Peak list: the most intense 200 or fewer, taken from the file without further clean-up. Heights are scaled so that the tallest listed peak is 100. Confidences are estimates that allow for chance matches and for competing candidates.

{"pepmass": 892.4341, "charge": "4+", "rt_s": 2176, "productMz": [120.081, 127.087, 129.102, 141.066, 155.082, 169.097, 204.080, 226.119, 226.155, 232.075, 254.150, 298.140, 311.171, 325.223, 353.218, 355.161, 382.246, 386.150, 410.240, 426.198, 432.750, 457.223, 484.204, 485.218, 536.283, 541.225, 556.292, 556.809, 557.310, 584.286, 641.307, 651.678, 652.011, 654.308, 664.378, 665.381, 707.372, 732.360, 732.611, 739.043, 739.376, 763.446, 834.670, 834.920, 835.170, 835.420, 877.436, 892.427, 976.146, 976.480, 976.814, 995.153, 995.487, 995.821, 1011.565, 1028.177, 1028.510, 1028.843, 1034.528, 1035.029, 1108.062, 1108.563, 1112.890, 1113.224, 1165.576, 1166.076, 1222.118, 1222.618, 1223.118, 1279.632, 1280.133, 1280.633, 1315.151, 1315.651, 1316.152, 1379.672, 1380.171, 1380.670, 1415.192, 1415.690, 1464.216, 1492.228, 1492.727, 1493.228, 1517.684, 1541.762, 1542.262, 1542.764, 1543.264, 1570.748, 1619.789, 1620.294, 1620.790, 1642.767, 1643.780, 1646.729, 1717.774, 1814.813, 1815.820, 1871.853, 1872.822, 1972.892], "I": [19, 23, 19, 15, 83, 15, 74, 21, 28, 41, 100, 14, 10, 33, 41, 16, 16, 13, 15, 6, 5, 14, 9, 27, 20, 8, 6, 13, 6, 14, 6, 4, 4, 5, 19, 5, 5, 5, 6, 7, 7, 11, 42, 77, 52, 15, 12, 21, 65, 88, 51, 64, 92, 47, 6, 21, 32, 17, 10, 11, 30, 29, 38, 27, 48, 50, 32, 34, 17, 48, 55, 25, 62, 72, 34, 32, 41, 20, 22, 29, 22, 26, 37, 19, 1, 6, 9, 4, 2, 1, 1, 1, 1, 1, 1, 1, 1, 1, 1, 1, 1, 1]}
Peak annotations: 536.283 is y4+; 664.378 is y5+ +K; 763.446 is y6+ +V; 432.750 is y7++ +T; 1011.565 is y8+ +F; 556.809 is y9++ +T; 1570.748 is y13+; 651.678 is y16+++ +IIR; 1034.528 is y17++ +D; 1108.062 is y18++ +F; 739.043 is y18+++; 1165.576 is y19++ +D; 1222.118 is y20++ +I; 1279.632 is y21++ +D; 1315.151 is y22++ +A; 1379.672 is y23++ +E; 1415.192 is y24++ +A; 976.146 is y25+++ +P; 1492.228 is y26++ +G; 995.153 is y26+++; 1541.762 is y27++ +V; 1028.177 is y27+++; 834.670 is y30++++ +PGV; 232.075 is b2+ +C(cam)A; 386.150 is b4+ +PG; 485.218 is b5+ +V; 584.286 is b6+ +V; 641.307 is b7+ +G; 204.080 is a2+; 457.223 is a5+; 556.292 is a6+; 127.087 is internal PG-CO; 155.082 is internal PG; 169.097 is internal AP; 226.119 is internal APG; 254.150 is internal PGV; 298.140 is internal PAE; 353.218 is internal PGVV; 355.161 is internal GPAE; 410.240 is internal PGVVG; 484.204 is internal PAEAD; 120.081 is F immonium; 557.310 is y9++ M+1; 652.011 is y16+++ M+1; 665.381 is y5+ M+1; 739.376 is y18+++ M+1; 834.920 is y30++++ M+1; 835.170 is y30++++ M+2; 835.420 is y30++++ M+3; 976.480 is y25+++ M+1; 976.814 is y25+++ M+2; 995.487 is y26+++ M+1; 995.821 is y26+++ M+2; 1028.510 is y27+++ M+1; 1028.843 is y27+++ M+2; 1035.029 is y17++ M+1; 1108.563 is y18++ M+1; 1166.076 is y19++ M+1; 1222.618 is y20++ M+1; 1223.118 is y20++ M+2; 1280.133 is y21++ M+1; 1280.633 is y21++ M+2; 1315.651 is y22++ M+1; 1316.152 is y22++ M+2; 1380.171 is y23++ M+1; 1380.670 is y23++ M+2; 1415.690 is y24++ M+1; 1492.727 is y26++ M+1; 1493.228 is y26++ M+2; 1542.262 is y27++ M+1; 1542.764 is y27++ M+2; 1543.264 is y27++ M+3
Match: C(cam)APGVVGPAEADIDFDIIRNDNDTFTVKYTPR
Confidence in the match: high, 99%
Modified residues: carbamidomethylation on C1
Formula: C156H240N42O52S
Calculated monoisotopic mass: 3565.7147 Da
Error: -2.1 ppm
Explained intensity: 88%
Protein's organism: Homo sapiens
Residues the ladder does not order: C1-A2, P3-G4, I17-R19, N20-D23, Y29-R32

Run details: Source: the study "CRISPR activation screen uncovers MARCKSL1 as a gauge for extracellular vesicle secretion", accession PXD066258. The sample was taken from Homo sapiens. The study asks how cells balance plasma membrane budding and late endosome fusion in extracellular vesicle release, following up a CRISPRa screen that identified MARCKSL1 as a regulator of CD63 surface display. These runs are gel bands from TurboID proximity biotinylation pull-downs used to find MARCKSL1 interaction partners in human cells. Protease used: trypsin. The technique used to fragment the peptides was HCD.